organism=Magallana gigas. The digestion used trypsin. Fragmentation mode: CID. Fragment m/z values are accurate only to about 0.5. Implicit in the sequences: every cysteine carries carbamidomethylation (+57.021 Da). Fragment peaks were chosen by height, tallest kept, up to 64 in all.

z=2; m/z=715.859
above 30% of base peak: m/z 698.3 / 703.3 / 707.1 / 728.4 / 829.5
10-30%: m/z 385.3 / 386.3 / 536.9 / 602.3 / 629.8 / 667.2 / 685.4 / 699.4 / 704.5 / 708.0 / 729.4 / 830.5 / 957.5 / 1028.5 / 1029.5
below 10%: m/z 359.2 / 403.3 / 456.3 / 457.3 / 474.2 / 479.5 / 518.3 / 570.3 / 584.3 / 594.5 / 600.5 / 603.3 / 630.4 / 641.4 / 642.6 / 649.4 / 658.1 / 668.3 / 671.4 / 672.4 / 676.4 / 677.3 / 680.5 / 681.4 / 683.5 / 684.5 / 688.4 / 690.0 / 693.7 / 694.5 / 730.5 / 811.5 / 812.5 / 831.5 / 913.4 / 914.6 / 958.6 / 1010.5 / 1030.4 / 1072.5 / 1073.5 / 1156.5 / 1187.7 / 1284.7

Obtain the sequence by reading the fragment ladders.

The precursor ion at m/z 715.859 carries charge 2+, so its neutral mass is 1429.703 Da.

Beginning at water plus a proton (19.018), read the y ions from the C-terminus:
y(n) 403.3: +384.3 = an open gap
y(n) 518.3: +115.0 = D
y(n) 728.4: +210.1 = a gap that fits L/I + P (order open)
y(n) 829.5: +101.1 = T
y(n) 957.5: +128.0 = K/Q
y(n) 1072.5: +115.0 = D
y(n) 1187.7: +115.2 = D
From the final y ion to the whole peptide (MH+): 243.0 = a gap that fits D + K/Q, or E + N, or G + W, or R + S (order open)

b ladder, starting at 1.007 for a proton, read from the N-terminus:
b(n) 359.2: +358.2 = an open gap
b(n) 474.2: +115.0 = D
b(n) 602.3: +128.1 = K/Q
b(n) 703.3: +101.0 = T
b(n) 913.4: +210.1 = a gap that fits L/I + P (order open)
b(n) 1028.5: +115.1 = D
b(n) 1156.5: +128.0 = K/Q
b(n) 1284.7: +128.2 = K/Q
Beyond the last b ion, up to the whole peptide (MH+, less water): 128.0 = K/Q

What the steps support is [gap 243.0]DD(K/Q)T[gap 210.1]D(K/Q)(K/Q)(K/Q); they leave the rest open.

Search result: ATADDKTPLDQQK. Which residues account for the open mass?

243.0: ATA, 243.122 by calculation
210.1: PL, 210.137 by calculation
Calculated mass 1429.705 Da; observed 1429.703 Da.

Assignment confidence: very strong
Peak annotations: 359.2 [b4]; 385.3 [y3-H2O]; 386.3 [y3-NH3]; 403.3 [y3]; 456.3 [b5-H2O]; 474.2 [b5]; 479.5 [y8++]; 518.3 [y4]; 536.9 [y9++]; 584.3 [b6-H2O]; 594.5 [y10++]; 602.3 [b6]; 603.3 [b6 M+1]; 629.8 [y11++]; 680.5 [y12++]; 685.4 [b7-H2O]; 703.3 [b7]; 704.5 [b7 M+1]; 707.1 [precursor-H2O++]; 728.4 [y6]; 729.4 [y6 M+1]; 811.5 [y7-H2O]; 829.5 [y7]; 830.5 [y7 M+1]; 913.4 [b9]; 914.6 [b9 M+1]; 957.5 [y8]; 958.6 [y8 M+1]; 1010.5 [b10-H2O]; 1028.5 [b10]; 1029.5 [b10 M+1]; 1072.5 [y9]; 1073.5 [y9 M+1]; 1156.5 [b11]; 1187.7 [y10]; 1284.7 [b12]